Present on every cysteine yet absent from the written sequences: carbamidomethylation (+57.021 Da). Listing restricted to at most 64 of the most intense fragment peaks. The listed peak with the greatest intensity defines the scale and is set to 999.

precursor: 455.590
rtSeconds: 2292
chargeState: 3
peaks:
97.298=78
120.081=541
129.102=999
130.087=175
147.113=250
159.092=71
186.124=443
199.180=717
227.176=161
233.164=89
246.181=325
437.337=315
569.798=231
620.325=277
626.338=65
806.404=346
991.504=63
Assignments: 147.11 is y1 +K | 246.18 is y2 +V | 620.33 is y6 | 806.40 is y7 +W | 569.80 is y10^2+ +FGK | 626.34 is y11^2+ +L | 227.18 is b2 +IL | 129.10 is y1-H2O | 130.09 is y1-NH3 | 199.18 is a2 | 186.12 is int. GK | 120.08 is Imm-F | 159.09 is Imm-W
Plausible peptides:
* ILFGKWSGTEVK - near certain
Mods: none
Chemical formula: C65H101N15O17
Matched intensity: 89%
Bonds covered: 6 of 11
Protein: Co-chaperonin GroES (groES, B8H164)
Organism: Caulobacter vibrioides
Measured neutral mass: 1363.748 Da
Residues whose order the peaks leave open: F3-K5, S7-E10

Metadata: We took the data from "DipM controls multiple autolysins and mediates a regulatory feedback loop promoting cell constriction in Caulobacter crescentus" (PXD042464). The sample under study is from Caulobacter vibrioides. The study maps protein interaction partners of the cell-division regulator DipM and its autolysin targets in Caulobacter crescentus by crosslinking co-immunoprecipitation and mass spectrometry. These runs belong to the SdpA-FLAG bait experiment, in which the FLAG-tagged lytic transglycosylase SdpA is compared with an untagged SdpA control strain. Digestion protease: trypsin. Fragmentation: HCD; instrument: Q Exactive Plus.